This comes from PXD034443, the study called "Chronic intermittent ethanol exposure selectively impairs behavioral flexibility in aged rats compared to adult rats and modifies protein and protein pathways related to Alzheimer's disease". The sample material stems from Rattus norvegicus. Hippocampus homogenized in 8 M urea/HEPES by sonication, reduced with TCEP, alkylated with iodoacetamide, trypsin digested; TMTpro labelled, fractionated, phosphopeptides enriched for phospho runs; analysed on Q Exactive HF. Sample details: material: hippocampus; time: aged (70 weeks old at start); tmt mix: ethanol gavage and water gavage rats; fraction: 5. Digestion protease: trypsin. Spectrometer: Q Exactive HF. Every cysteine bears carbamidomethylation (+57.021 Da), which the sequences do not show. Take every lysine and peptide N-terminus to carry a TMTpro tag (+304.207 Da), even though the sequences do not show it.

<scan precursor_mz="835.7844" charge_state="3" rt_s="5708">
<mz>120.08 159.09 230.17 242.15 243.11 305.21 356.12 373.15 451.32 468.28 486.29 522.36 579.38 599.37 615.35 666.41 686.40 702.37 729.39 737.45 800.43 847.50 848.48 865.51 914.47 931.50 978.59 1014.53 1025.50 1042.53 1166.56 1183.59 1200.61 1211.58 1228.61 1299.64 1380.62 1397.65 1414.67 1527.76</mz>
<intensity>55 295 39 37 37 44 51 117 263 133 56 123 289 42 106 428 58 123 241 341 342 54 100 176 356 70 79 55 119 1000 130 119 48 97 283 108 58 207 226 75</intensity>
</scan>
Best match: YFNANQWADLLQASGAK [firm]
PTMs: only the fixed ones
Chemical formula: C102[13C]14H175N25[15N]4O32
Monoisotopic mass: 2504.3309 Da
Intensity explained: 89%
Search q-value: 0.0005
Protein: Plasma alpha-L-fucosidase (Fuca2, Q6AYS4)
Taxon: Rattus norvegicus
Neutral mass: 2504.331 Da
Annotated peaks: 451.32: y_1 | 522.36: y_2 | 579.38: y_3 | 666.41: y_4 | 737.45: y_5 | 865.51: y_6 | 978.59: y_7 | 468.28: b_1 | 615.35: b_2 | 729.39: b_3 | 800.43: b_4 | 914.47: b_5 | 1042.53: b_6 | 1228.61: b_7 | 1299.64: b_8 | 1414.67: b_9 | 1527.76: b_10 | 847.50: y_6-H2O | 848.48: y_6-NH3 | 1025.50: b_6-NH3 | 1211.58: b_7-NH3 | 1397.65: b_9-NH3 | 1014.53: a_6 | 1200.61: a_7 | 242.15: int LQ | 243.11: int NQ | 373.15: int WAD | 120.08: Imm-F | 159.09: Imm-W | 305.21: whole tag